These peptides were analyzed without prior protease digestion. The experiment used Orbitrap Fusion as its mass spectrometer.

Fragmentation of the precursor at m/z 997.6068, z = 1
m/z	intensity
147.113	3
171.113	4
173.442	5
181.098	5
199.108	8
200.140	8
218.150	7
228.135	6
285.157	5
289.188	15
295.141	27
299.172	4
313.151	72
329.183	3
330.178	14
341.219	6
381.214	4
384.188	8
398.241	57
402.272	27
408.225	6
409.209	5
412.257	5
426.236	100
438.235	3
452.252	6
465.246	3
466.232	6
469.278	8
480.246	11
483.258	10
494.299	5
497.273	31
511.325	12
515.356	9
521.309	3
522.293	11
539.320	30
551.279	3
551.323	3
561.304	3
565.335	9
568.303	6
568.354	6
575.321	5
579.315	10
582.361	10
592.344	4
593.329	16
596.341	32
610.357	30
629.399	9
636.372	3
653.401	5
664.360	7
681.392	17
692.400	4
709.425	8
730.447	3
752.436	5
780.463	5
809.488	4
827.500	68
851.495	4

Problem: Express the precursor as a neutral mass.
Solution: Take the m/z, subtract 1.00728, multiply what remains by 1, and you get 996.600 Da.

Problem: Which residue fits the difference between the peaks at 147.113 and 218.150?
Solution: Observed 71.037, residue mass 71.037, matched to alanine (A).

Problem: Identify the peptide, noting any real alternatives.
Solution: AVPTNIIAAK [99%]

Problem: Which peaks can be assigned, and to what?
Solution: y1 147.113; y2 218.150; y3 289.188; y4 402.272; y5 515.356; y6 629.399; y7 730.447; y8 827.500; b2 171.113; b5 483.258; b6 596.341; b7 709.425; b8 780.463; b9 851.495; y2-H2O 200.140; y8-H2O 809.488; b5-H2O 465.246; b5-NH3 466.232; b6-NH3 579.315; b7-NH3 692.400; internal-PTN-H2O 295.141; internal-PTN 313.151; internal-TNI 329.183; internal-NII 341.219; internal-NIIA 412.257; internal-PTNI 426.236; internal-PTNII 539.320; internal-PTNIIA 610.357